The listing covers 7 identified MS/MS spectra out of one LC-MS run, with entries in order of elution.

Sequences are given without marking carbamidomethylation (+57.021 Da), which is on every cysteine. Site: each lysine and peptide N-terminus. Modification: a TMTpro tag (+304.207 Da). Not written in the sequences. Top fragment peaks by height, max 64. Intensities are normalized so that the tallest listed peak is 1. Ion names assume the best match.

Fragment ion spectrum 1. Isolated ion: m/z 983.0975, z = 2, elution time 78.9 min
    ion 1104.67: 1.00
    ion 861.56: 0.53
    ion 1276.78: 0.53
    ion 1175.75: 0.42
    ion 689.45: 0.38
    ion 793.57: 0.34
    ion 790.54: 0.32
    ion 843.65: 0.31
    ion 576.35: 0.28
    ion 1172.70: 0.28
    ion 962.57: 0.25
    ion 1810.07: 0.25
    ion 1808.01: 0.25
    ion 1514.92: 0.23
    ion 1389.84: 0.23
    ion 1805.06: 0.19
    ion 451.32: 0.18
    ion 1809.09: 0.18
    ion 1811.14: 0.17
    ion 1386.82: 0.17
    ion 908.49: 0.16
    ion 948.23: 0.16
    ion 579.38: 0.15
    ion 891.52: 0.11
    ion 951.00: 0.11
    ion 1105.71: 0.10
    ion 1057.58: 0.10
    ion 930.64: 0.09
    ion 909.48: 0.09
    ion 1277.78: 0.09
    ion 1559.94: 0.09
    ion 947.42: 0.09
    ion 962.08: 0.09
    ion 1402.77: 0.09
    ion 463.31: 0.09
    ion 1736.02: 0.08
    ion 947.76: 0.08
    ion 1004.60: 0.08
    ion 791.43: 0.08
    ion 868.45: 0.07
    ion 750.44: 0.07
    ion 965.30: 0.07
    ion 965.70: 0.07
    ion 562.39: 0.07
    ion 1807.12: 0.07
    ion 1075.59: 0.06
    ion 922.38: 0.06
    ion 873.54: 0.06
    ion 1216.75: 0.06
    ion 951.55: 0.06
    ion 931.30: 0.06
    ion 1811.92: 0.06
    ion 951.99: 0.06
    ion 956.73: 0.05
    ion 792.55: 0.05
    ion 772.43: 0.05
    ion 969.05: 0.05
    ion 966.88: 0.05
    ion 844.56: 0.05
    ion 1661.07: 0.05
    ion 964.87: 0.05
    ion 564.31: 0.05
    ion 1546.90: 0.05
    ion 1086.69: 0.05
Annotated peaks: 451.32 (y(1)) | 463.31 (b(2)) | 562.39 (y(2)-NH3) | 576.35 (b(3)) | 579.38 (y(2)) | 689.45 (b(4)) | 772.43 (b(5)-H2O) | 790.54 (b(5)) | 791.43 (b(5) 13C) | 793.57 (y(4)) | 861.56 (b(6)) | 891.52 (y(5)-NH3) | 908.49 (y(5)) | 909.48 (y(5) 13C) | 930.64 (a(7)) | 1057.58 (b(8)) | 1086.69 (y(7)-H2O) | 1104.67 (y(7)) | 1105.71 (y(7) 13C) | 1172.70 (b(9)) | 1175.75 (y(8)) | 1276.78 (y(9)) | 1277.78 (y(9) 13C) | 1386.82 (b(11)) | 1389.84 (y(10)) | 1514.92 (b(12)) | 1559.94 (y(12))
Candidates, best first:
1. TGLITAPVDTLQK	0.99
PTMs: only the fixed ones
Chemical formula: C76[13C]14H155N17[15N]4O26
Share of listed intensity explained: 63%
Protein match: Regulator of the mannose operon, ManO (KY5_3191c, A0A291Q942)
Position in protein: 214-226

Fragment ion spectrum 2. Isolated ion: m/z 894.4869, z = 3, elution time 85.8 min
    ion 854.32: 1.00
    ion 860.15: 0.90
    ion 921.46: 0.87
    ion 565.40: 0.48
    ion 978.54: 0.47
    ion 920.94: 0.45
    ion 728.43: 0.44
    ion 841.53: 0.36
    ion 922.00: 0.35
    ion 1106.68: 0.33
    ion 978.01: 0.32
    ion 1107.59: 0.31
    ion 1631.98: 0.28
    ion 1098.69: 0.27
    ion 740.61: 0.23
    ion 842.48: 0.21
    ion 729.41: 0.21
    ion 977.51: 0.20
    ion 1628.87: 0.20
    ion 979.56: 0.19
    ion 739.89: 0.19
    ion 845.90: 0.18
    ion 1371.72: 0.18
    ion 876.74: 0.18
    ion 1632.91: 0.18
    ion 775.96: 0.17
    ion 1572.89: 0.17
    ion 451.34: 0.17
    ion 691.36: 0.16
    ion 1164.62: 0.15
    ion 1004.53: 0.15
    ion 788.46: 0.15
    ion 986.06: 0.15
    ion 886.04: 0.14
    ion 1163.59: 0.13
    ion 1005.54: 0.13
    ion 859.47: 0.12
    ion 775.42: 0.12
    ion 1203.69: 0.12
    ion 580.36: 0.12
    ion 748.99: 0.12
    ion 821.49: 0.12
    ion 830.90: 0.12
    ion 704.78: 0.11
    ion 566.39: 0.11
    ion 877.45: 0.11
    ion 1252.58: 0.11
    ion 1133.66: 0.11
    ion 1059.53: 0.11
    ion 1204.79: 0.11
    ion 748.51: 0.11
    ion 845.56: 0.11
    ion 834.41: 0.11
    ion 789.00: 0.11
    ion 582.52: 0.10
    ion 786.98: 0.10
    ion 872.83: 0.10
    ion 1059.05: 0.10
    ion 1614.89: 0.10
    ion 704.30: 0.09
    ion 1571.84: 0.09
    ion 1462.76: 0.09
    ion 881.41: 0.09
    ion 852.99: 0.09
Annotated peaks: 451.34 (y(1)) | 565.40 (y(2)) | 566.39 (y(2) 13C) | 582.52 (b(9)++) | 704.30 (b(11)++) | 728.43 (y(3)) | 729.41 (y(3) 13C) | 739.89 (b(12)++) | 775.42 (b(13)++) | 788.46 (y(11)++) | 841.53 (y(4)) | 842.48 (y(4) 13C) | 921.46 (b(15)++) | 978.01 (b(16)++) | 978.54 (b(7)) | 979.56 (b(7) 13C) | 1004.53 (y(5)) | 1059.53 (b(17)++) | 1106.68 (b(8)) | 1163.59 (b(9)) | 1203.69 (y(7)) | 1204.79 (y(7) 13C)
Candidates, best first:
1. TATTDAIQGPFAAQYLYNK	0.99
PTMs: only the fixed ones
Chemical formula: C110[13C]14H191N25[15N]4O36
Share of listed intensity explained: 40%
Protein match: Branched-chain amino acid ABC transporter, amino acid-binding protein (KY5_1964, A0A291Q5U5)
Position in protein: 166-184

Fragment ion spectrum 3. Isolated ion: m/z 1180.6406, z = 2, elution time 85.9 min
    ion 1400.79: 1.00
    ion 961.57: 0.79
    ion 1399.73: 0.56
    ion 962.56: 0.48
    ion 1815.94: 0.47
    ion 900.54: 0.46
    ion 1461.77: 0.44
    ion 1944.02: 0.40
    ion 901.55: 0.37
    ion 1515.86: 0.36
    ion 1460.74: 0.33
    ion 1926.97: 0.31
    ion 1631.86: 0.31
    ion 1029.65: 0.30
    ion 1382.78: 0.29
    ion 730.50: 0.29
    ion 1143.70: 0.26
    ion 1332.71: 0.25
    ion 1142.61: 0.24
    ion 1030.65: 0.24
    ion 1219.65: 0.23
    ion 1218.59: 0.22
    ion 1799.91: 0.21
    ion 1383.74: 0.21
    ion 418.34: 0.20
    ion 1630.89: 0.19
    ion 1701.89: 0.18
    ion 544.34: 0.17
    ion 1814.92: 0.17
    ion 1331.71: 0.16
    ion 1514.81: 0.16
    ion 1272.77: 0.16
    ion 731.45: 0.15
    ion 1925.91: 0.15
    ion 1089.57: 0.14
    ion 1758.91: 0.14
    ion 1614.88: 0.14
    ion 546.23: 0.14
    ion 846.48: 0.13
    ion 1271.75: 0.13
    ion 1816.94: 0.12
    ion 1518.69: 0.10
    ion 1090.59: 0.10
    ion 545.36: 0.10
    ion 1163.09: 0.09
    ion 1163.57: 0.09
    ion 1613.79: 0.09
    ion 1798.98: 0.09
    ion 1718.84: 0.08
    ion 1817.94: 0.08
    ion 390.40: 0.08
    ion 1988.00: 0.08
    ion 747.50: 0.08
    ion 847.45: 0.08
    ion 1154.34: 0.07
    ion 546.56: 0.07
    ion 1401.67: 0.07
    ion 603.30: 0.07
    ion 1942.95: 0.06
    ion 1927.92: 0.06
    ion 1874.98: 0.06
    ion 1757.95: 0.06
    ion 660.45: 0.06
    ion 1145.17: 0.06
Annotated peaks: 390.40 (a(1)) | 418.34 (b(1)) | 544.34 (y(5)) | 546.23 (b(2)) | 603.30 (b(3)) | 660.45 (b(4)) | 730.50 (y(7) or b(5)-NH3) | 747.50 (b(5)) | 846.48 (b(6)) | 847.45 (b(6) 13C) | 900.54 (y(9)) | 961.57 (b(7)) | 962.56 (b(7) 13C) | 1029.65 (y(10)) | 1030.65 (y(10) 13C) | 1089.57 (b(8)) | 1090.59 (b(8) 13C) | 1142.61 (y(11)) | 1218.59 (b(9)) | 1271.75 (y(12)) | 1331.71 (b(10)) | 1382.78 (y(13)-NH3) | 1383.74 (y(13)-NH3 13C) | 1399.73 (y(13)) | 1460.74 (b(11)) | 1514.81 (y(14)) | 1613.79 (y(15)) | 1630.89 (b(13)) | 1757.95 (y(17)) | 1798.98 (b(15)-H2O) | 1799.91 (b(15)-NH3) | 1814.92 (y(18)) | 1925.91 (y(19)-NH3) | 1942.95 (y(19))
Candidates, best first:
1. IQGGSVDQEIEGLSVGLQAR	0.99
PTMs: only the fixed ones
Chemical formula: C94[13C]7H171N27[15N]2O35
Share of listed intensity explained: 53%
Protein match: Putative sporulation-control protein (KY5_1696, A0A291Q5K7)
Position in protein: 38-57

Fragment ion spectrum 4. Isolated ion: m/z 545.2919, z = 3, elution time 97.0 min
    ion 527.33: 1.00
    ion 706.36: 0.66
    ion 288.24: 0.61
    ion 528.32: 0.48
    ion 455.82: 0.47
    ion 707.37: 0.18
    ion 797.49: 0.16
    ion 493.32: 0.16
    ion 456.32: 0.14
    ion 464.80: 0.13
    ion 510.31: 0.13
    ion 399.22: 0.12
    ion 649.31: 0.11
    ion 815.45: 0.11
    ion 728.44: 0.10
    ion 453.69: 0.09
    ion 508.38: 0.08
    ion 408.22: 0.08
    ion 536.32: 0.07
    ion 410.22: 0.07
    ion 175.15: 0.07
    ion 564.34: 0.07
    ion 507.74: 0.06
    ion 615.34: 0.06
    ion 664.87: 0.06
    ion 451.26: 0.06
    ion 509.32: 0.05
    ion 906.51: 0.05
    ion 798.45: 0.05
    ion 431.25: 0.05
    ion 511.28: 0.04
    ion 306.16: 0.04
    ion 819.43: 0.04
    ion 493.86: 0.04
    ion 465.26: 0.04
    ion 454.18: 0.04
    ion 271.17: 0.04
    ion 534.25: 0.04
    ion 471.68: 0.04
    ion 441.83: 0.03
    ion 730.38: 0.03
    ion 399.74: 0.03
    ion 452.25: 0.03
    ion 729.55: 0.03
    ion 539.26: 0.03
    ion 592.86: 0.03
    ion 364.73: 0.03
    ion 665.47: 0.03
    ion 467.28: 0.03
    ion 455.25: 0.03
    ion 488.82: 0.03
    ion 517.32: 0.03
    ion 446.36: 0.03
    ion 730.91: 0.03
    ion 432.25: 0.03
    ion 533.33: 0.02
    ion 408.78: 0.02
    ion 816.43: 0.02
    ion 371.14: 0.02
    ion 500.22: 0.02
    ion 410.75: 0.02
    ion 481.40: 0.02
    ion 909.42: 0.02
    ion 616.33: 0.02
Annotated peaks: 175.15 (y(1)) | 288.24 (y(2)-H2O) | 306.16 (y(2)) | 410.22 (y(7)++) | 453.69 (y(8)++) | 455.82 (b(5)-H2O++) | 464.80 (b(5)++) | 493.32 (b(6)++) | 510.31 (y(9)++) | 534.25 (y(4)) | 615.34 (b(2)) | 616.33 (b(2) 13C) | 649.31 (y(5)) | 664.87 (b(9)++) | 706.36 (y(6)) | 707.37 (y(6) 13C) | 728.44 (b(3)) | 729.55 (b(3) 13C) | 730.38 (b(10)++) | 797.49 (b(4)-H2O) | 798.45 (b(4)-H2O 13C) | 815.45 (b(4)) | 816.43 (b(4) 13C) | 819.43 (y(7)) | 906.51 (y(8))
Candidates, best first:
1. FYLSLGDDLMR	0.99
PTMs: only the fixed ones
Chemical formula: C68[13C]7H117N15[15N]2O21S
Share of listed intensity explained: 53%
Protein match: Protein translocase subunit SecA (secA, A0A291Q9L4)
Position in protein: 599-609

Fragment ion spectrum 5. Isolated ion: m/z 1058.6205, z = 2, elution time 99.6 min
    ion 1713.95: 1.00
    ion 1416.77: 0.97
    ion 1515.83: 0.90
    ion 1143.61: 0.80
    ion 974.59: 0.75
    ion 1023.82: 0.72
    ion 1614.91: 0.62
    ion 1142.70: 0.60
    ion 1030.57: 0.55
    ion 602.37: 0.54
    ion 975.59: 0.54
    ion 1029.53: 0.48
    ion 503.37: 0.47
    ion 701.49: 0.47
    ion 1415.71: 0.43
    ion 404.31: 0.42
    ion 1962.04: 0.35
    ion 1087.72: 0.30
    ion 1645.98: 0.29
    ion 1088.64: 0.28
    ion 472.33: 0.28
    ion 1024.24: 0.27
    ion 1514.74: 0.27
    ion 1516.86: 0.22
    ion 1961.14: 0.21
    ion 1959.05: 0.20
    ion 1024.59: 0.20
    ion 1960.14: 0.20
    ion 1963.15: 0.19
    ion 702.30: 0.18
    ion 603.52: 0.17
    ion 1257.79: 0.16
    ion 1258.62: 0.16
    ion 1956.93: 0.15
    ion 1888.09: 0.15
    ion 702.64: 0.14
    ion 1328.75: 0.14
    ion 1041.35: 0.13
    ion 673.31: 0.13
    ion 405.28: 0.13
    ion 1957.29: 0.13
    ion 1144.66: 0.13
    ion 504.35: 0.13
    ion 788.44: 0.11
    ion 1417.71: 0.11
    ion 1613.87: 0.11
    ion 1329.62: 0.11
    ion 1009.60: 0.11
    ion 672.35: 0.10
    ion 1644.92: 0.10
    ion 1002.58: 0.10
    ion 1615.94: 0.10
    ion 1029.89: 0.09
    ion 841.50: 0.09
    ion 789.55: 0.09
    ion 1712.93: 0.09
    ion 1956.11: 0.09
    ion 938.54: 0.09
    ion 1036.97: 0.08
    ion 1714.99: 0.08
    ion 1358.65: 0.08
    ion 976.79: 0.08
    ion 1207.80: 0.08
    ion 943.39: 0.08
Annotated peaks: 404.31 (b(1)) | 405.28 (b(1) 13C) | 472.33 (y(4)) | 503.37 (b(2)) | 504.35 (b(2) 13C) | 602.37 (b(3)) | 603.52 (b(3) 13C) | 672.35 (y(6)) | 701.49 (b(4)) | 702.30 (b(4) 13C) | 788.44 (b(5)) | 841.50 (b(6)-H2O) | 974.59 (b(7)) | 975.59 (b(7) 13C) | 1029.53 (y(9)) | 1087.72 (b(8)) | 1142.70 (y(10)) | 1257.79 (y(11)) | 1258.62 (y(11) 13C) | 1328.75 (y(12)) | 1329.62 (y(12) 13C) | 1415.71 (y(13)) | 1514.74 (y(14)) | 1515.83 (b(12)) | 1516.86 (b(12) 13C) | 1613.87 (y(15)) | 1644.92 (b(13)) | 1712.93 (y(16))
Candidates, best first:
1. VVVVSADLPFLAEPTVR	0.99
PTMs: only the fixed ones
Chemical formula: C92[13C]7H163N21[15N]2O27
Share of listed intensity explained: 48%
Protein match: Molybdopterin-guanine dinucleotide biosynthesis protein MobA (KY5_4123, A0A291QBQ7)
Position in protein: 94-110

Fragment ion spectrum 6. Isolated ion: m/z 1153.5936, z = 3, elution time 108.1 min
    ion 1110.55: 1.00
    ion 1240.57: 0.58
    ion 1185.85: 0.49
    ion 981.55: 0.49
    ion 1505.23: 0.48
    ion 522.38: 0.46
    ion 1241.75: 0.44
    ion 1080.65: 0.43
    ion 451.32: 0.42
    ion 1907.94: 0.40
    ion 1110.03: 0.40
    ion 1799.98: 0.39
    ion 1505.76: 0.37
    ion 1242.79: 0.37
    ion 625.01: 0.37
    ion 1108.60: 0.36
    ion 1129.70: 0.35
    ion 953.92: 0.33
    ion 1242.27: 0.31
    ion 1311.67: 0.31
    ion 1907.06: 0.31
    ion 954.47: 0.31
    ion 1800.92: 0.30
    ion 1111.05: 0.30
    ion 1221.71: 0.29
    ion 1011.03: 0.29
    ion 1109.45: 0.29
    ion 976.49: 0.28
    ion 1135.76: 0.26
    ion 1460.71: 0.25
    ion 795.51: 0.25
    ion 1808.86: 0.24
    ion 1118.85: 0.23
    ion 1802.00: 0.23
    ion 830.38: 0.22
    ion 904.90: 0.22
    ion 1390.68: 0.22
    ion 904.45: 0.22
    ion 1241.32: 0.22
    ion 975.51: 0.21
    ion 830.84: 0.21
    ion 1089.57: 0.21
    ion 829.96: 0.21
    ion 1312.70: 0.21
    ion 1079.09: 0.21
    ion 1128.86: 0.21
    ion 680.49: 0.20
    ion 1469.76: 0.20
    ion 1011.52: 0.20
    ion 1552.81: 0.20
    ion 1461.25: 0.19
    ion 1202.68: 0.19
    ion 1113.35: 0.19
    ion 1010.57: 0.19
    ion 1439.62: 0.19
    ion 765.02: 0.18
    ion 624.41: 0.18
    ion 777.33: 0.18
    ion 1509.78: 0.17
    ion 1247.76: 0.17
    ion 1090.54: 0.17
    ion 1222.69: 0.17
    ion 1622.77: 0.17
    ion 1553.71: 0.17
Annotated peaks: 451.32 (y(1)) | 522.38 (y(2)) | 680.49 (y(4)) | 795.51 (y(5)) | 904.90 (b(14)++) | 953.92 (b(15)++) | 976.49 (y(16)++) | 981.55 (y(7)) | 1011.03 (b(16)++) | 1080.65 (y(8)) | 1108.60 (b(7)) | 1109.45 (b(7) 13C) | 1110.03 (b(18)++) | 1221.71 (b(8)) | 1222.69 (b(8) 13C) | 1240.57 (y(9)) | 1311.67 (y(10)) | 1312.70 (y(10) 13C) | 1439.62 (y(11)) | 1552.81 (y(12)) | 1553.71 (y(12) 13C) | 1907.06 (b(15)) | 1907.94 (b(15) 13C)
Candidates, best first:
1. AYNLDQVLDGDLDAVIQACVDADSAAK	0.99
PTMs: only the fixed ones
Chemical formula: C136[13C]14H242N34[15N]4O52S
Share of listed intensity explained: 39%
Protein match: Peptide chain release factor 1 (prfA, A0A291QG51)
Position in protein: 328-354

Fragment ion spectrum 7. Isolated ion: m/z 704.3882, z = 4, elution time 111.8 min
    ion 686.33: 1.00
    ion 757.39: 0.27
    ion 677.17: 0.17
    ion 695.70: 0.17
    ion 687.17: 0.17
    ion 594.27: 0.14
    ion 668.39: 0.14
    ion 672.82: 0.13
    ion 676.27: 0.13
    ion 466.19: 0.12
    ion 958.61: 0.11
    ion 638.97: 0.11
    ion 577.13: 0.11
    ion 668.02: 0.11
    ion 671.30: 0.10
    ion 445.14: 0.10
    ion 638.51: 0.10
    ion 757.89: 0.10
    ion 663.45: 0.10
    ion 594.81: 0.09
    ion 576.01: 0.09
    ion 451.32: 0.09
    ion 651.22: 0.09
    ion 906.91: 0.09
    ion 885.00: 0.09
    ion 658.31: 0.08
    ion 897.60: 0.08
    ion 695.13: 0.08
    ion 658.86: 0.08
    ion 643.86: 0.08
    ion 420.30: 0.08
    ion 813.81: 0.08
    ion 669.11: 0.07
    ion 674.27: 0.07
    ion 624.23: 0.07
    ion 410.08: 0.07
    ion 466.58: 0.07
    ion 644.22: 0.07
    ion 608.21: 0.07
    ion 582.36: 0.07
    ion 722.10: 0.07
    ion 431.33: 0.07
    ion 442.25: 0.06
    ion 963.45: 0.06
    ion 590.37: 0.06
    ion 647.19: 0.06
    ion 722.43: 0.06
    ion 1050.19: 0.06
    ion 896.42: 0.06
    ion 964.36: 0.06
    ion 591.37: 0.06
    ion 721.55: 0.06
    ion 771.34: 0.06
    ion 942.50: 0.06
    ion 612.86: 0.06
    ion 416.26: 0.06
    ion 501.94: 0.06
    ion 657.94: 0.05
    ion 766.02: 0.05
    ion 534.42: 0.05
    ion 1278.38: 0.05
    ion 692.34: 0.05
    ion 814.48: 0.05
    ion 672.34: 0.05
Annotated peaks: 431.33 (y(5)) | 590.37 (b(3)) | 671.30 (b(4)-H2O) | 672.34 (b(4)-H2O 13C) | 757.89 (y(15)++) | 906.91 (y(18)++) | 942.50 (y(19)++)
Candidates, best first:
1. TLAVELADALPLIWTEGQSAGAAGR	0.90
PTMs: only the fixed ones
Chemical formula: C119[13C]7H205N31[15N]2O39
Share of listed intensity explained: 8%
Protein match: Regulator of the mannose operon, ManO (KY5_3191c, A0A291Q942)
Position in protein: 251-275

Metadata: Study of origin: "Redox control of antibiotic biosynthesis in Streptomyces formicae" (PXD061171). Organism: Streptomyces formicae. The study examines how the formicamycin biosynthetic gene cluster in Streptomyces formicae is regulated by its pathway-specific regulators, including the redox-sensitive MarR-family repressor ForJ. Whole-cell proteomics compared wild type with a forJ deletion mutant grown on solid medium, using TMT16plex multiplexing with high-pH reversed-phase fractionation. The sample: material: whole-cell biomass; medium: SFM agar; time: 5 days growth. enzyme=trypsin. MS2 spectra: CID, acquired on Orbitrap Eclipse. Fragment m/z values are accurate only to about 0.5.